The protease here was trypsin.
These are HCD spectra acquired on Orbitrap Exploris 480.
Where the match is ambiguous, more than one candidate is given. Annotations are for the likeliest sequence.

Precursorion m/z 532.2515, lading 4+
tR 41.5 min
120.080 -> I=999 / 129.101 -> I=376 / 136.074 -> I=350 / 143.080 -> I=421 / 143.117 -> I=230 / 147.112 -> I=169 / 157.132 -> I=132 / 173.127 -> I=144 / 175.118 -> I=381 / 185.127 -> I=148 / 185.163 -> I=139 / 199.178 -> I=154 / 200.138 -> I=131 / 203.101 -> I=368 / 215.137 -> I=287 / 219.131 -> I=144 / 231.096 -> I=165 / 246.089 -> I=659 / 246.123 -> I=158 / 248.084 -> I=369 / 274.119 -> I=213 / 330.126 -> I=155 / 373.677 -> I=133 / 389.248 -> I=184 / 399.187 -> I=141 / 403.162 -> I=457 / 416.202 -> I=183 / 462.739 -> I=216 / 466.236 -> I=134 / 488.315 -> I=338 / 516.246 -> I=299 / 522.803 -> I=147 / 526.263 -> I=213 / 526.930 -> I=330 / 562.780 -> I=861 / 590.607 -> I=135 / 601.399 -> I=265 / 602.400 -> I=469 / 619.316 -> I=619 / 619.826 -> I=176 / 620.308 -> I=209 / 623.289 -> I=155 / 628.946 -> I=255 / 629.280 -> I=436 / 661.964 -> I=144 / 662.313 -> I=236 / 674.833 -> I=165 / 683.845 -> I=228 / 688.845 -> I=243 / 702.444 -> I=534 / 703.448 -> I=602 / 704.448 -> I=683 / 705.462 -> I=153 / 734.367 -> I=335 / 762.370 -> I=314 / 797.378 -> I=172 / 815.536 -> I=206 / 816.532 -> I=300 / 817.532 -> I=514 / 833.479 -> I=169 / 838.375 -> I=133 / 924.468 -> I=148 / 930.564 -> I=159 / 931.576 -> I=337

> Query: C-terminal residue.
R, arginine.

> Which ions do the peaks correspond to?
mz,ion
175.12,y1
466.24,y3
797.38,y6
399.19,y6^2+
620.31,y10^2+
688.85,y11^2+
762.37,y12^2+
590.61,y14^3+
628.95,y15^3+
661.96,y16^3+
143.08,b2
330.13,int. VDD
120.08,imm F
136.07,imm Y
629.28,y15^3+ 13C

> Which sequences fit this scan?
  AAVDDMFHTLIDHGHYQR (confidence 0.99)

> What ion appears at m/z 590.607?
Identity of m/z 590.607: y14^3+ - the last 14 residues (DMFHTLIDHGHYQR), charge 3+.